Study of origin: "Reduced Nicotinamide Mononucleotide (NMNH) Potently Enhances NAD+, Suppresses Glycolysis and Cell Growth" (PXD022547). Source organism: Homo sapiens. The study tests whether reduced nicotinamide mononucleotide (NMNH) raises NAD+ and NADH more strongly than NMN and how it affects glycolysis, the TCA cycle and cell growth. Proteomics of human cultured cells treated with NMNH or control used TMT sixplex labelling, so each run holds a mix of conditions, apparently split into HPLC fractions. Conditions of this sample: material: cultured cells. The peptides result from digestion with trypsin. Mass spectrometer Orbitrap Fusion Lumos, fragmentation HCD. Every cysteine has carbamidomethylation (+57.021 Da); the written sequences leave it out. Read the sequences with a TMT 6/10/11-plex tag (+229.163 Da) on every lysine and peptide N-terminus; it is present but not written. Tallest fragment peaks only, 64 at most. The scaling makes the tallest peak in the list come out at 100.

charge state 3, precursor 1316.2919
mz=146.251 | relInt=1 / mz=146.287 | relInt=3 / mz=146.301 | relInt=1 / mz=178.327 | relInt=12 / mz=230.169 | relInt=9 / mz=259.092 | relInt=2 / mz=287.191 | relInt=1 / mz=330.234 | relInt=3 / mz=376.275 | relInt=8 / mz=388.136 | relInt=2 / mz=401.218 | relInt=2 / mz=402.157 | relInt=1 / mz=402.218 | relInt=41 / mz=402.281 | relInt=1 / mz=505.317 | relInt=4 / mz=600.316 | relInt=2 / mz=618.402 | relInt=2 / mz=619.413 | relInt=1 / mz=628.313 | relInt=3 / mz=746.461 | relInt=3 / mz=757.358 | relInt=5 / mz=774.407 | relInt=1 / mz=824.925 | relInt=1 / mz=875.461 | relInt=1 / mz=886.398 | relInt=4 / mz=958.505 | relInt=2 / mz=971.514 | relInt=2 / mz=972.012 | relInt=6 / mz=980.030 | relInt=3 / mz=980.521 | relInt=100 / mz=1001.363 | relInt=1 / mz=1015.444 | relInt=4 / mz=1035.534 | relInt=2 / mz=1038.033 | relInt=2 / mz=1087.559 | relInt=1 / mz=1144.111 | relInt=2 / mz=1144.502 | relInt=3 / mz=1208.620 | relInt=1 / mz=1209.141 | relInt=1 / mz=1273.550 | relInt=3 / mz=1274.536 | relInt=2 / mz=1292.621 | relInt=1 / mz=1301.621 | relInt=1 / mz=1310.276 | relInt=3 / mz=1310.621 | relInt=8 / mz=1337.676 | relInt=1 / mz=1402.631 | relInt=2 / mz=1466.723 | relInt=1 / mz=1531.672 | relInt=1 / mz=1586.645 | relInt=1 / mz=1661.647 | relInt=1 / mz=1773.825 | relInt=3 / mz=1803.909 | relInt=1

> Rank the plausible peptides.
GDPEEEEEEEEELVDPLTTVREQCEQLEK (high, 99%)

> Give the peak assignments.
230.169 → intact tag
259.092 → int(EE)
287.191 → b1
376.275 → y1
388.136 → int(EEE)
402.218 → b2
505.317 → y2
600.316 → a4
618.402 → y3
628.313 → b4
746.461 → y4
757.358 → b5
774.407 → y10^2
824.925 → y11^2
875.461 → y12^2
886.398 → b6
971.514 → y14-18^2
972.012 → y14-17^2
980.521 → y14^2
1015.444 → b7
1035.534 → y6
1038.033 → y15^2
1087.559 → y16^2
1144.111 → y17^2
1208.620 → y18^2
1292.621 → y8
1310.276 → p-18^3
1310.621 → p-17^3
1337.676 → y20^2
1466.723 → y22^2

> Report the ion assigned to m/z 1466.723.
The peak at m/z 1466.723 is y22^2: the last 22 residues (EEEEELVDPLTTVREQCEQLEK), charge 2+.

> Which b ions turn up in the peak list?
b1, b2, b4, b5, b6 and b7.

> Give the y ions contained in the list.
y1, y2, y3, y4, y6, y8, y10, y11, y12, y14, y15, y16, y17, y18, y20 and y22.

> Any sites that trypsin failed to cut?
The count is 1, after R21.